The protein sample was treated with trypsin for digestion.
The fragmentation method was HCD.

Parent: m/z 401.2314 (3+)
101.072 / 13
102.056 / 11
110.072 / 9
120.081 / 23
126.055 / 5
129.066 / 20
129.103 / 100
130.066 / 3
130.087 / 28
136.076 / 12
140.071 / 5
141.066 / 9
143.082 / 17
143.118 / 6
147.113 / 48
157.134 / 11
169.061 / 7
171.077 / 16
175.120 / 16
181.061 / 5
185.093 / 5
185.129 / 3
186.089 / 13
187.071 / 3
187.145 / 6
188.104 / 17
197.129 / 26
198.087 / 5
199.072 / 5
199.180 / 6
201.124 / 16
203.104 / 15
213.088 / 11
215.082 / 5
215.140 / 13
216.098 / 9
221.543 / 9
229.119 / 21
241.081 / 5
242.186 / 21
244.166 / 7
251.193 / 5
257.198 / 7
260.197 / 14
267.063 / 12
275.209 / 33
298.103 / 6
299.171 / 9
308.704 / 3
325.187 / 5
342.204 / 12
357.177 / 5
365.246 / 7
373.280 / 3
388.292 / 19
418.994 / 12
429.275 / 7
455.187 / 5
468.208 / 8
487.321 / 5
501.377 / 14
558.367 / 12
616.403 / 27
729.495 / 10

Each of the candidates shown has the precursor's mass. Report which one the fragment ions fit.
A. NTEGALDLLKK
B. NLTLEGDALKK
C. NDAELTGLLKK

A, NTEGALDLLKK.

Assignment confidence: 99%
Fragment annotation: 129.103: y1-H2O, 147.113: y1, 275.209: y2, 130.087: y1-NH3, 616.403: y5, 388.292: y3, 188.104: a2, 501.377: y4, 342.204: int. LDL, 102.056: E immonium, 729.495: y6, 216.098: b2, 365.246: y6 2+, 257.198: y2-H2O, 429.275: y8 2+, 357.177: int. GALD, 455.187: b5-H2O, 198.087: b2-H2O, 199.072: b2-NH3, 251.193: y4 2+, 308.704: y5 2+